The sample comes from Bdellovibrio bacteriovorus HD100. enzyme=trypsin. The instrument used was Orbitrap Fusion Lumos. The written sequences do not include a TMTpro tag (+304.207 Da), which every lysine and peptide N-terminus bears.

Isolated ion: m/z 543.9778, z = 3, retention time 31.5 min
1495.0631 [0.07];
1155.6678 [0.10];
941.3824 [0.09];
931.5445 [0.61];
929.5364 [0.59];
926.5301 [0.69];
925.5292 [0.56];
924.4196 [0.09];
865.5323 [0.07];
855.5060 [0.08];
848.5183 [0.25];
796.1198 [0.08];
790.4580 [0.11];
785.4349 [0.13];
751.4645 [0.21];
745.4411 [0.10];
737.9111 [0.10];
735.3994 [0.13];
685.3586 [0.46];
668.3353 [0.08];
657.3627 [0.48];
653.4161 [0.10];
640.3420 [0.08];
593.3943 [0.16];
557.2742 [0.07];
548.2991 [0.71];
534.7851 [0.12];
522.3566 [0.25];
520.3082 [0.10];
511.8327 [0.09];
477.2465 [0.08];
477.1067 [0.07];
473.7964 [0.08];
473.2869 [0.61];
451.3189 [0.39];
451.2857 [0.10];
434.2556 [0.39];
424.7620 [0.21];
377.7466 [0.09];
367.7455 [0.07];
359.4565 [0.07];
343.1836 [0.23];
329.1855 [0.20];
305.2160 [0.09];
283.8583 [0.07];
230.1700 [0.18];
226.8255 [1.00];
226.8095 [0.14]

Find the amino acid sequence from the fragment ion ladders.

The precursor appears at m/z 543.9778 with charge 3+; its neutral mass is 1628.912 Da.

Take water plus a proton (19.018) as the start and read the y series from the C-terminus:
y1 451.3189: +432.3011 = K(+304.21)
y2 522.3566: +71.0377 = A
y3 593.3943: +71.0377 = A
y5 751.4645: +158.0702 = possibly A + S, or G + T
y6 848.5183: +97.0538 = P
From: last y ion; to: whole peptide (MH+); difference: 781.40 = residues left unassigned

Starting from a proton (1.007), the b series reads from the N-terminus:
b1 434.2556: +433.2483 = E with the terminal +304.21
b2 548.2991: +114.0435 = N
b3 685.3586: +137.0595 = H

Joining the ladders at b 685.3586 and y 848.5183: 97.05 = P

Partial sequence: ENHPP[158.0702]AAK.

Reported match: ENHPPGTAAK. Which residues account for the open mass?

GT accounts for the 158.0702 gap (calc. 158.069).
The peptide's calculated mass is 1628.913 Da.

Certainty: very strong
Explained peaks:
305.2160,whole tag
343.1836,b3^2
424.7620,y6^2
434.2556,b1
451.3189,y1
473.2869,y7^2
520.3082,a2
522.3566,y2
548.2991,b2
593.3943,y3
657.3627,a3
668.3353,b3-NH3
685.3586,b3
751.4645,y5
848.5183,y6